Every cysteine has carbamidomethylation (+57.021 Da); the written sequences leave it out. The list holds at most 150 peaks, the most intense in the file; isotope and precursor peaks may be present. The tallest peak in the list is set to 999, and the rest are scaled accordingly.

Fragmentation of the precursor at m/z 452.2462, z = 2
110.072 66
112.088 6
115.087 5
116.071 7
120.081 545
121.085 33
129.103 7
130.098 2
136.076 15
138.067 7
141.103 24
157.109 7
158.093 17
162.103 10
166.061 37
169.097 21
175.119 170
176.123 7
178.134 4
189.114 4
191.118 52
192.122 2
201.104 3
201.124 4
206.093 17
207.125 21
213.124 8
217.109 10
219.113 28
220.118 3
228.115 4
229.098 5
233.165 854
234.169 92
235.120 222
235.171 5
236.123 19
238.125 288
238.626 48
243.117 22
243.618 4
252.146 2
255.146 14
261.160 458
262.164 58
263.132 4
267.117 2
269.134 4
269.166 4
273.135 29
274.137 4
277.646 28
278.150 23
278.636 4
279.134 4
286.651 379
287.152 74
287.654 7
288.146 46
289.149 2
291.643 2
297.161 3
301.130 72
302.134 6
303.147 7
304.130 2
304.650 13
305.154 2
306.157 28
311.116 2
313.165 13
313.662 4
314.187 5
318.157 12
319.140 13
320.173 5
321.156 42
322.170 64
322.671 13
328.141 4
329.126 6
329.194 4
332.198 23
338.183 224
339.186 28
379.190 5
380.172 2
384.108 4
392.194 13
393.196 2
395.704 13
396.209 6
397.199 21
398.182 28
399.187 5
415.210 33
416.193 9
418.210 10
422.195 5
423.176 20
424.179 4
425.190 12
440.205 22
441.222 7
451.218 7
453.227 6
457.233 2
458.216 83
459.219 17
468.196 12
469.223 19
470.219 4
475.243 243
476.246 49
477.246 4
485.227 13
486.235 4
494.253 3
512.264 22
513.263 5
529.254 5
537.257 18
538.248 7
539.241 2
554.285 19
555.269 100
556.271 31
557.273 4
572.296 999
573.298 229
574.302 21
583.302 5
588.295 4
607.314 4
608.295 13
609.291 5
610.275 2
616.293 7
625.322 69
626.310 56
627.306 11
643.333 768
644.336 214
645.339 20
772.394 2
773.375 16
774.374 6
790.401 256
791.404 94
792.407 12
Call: LFAPHYR
Confidence: 99%
Competing matches: none close
Mass error: +1.7 ppm | Matched intensity: 86% | From protein: 26S proteasome non-ATPase regulatory subunit 6 (PSMD6, Q15008) | Position in protein: 287-293 | Protein's organism: Homo sapiens | Neutral mass: 902.478 Da | Stretches of unproven order: none
Marked peaks:
110.072 → immonium H
112.088 → immonium R-NH3
120.081 → immonium F
121.085 → immonium F M+1
136.076 → immonium Y
141.103 → AP-CO internal
157.109 → y1-H2O
158.093 → y1-NH3
169.097 → AP internal
175.119 → y1
176.123 → y1 M+1
191.118 → FA-CO internal
192.122 → FA-CO internal M+1
207.125 → PH-CO internal
219.113 → FA internal
220.118 → FA internal M+1
233.165 → a2
234.169 → a2 M+1
235.120 → PH internal
235.171 → a2 M+2
236.123 → PH internal M+1
261.160 → b2
262.164 → b2 M+1
273.135 → HY-CO internal
274.137 → HY-CO internal M+1
286.651 → y4^2
287.152 → y4^2 M+1
287.654 → y4^2 M+2
301.130 → HY internal
302.134 → HY internal M+1
306.157 → APH internal
314.187 → b3-H2O
320.173 → y2-H2O
321.156 → y2-NH3
322.170 → y5^2
322.671 → y5^2 M+1
332.198 → b3
338.183 → y2
339.186 → y2 M+1
395.704 → y6^2
396.209 → y6^2 M+1
398.182 → PHY internal
399.187 → PHY internal M+1
453.227 → FAPH internal
457.233 → y3-H2O
458.216 → y3-NH3
459.219 → y3-NH3 M+1
469.223 → APHY internal
475.243 → y3
476.246 → y3 M+1
477.246 → y3 M+2
554.285 → y4-H2O
555.269 → y4-NH3
556.271 → y4-NH3 M+1
557.273 → y4-NH3 M+2
572.296 → y4
573.298 → y4 M+1
574.302 → y4 M+2
626.310 → y5-NH3
643.333 → y5
644.336 → y5 M+1
645.339 → y5 M+2
773.375 → y6-NH3
774.374 → y6-NH3 M+1
790.401 → y6
791.404 → y6 M+1
792.407 → y6 M+2

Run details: Taxonomy: Homo sapiens. Fragmentation method: HCD.